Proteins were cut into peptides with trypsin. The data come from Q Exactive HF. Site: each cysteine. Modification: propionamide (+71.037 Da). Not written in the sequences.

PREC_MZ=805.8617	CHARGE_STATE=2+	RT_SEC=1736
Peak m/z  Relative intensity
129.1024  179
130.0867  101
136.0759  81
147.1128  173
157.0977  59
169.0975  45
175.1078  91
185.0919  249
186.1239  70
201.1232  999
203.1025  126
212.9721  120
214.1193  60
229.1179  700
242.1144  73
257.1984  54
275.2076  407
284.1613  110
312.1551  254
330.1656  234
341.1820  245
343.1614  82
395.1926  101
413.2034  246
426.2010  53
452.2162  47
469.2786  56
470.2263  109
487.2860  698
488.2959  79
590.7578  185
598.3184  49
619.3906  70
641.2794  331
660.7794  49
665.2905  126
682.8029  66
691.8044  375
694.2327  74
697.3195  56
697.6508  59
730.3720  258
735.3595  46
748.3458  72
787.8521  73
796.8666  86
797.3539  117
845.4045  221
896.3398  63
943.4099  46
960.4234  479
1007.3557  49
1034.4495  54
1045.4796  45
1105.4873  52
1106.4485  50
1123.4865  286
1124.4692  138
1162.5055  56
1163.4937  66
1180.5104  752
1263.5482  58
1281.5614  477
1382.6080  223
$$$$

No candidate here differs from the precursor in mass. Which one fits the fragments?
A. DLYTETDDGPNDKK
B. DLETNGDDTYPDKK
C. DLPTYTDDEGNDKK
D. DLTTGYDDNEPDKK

The answer is D.

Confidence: confident, 99%
Interpreted peaks: y1-H2O = 129.10, y1-NH3 = 130.09, immonium Y = 136.08, y1 = 147.11, TT-CO internal = 175.11, TT-H2O internal = 185.09, a2 = 201.12, TT internal = 203.10, b2 = 229.12, y2-H2O = 257.20, y2 = 275.21, b3-H2O = 312.16, b3 = 330.17, PDK internal = 341.18, b4-H2O = 413.20, y4-H2O = 469.28, b5-H2O = 470.23, y4 = 487.29, y10++ = 590.76, y5-H2O = 598.32, y11++ = 641.28, y12-H2O++ = 682.80, y12++ = 691.80, y6 = 730.37, y13++ = 748.35, precursor-NH3++ = 797.35, y7 = 845.40, y8 = 960.42, y9-H2O = 1105.49, y9 = 1123.49, y10-H2O = 1162.51, y10-NH3 = 1163.49, y10 = 1180.51, y11-H2O = 1263.55, y11 = 1281.56, y12 = 1382.61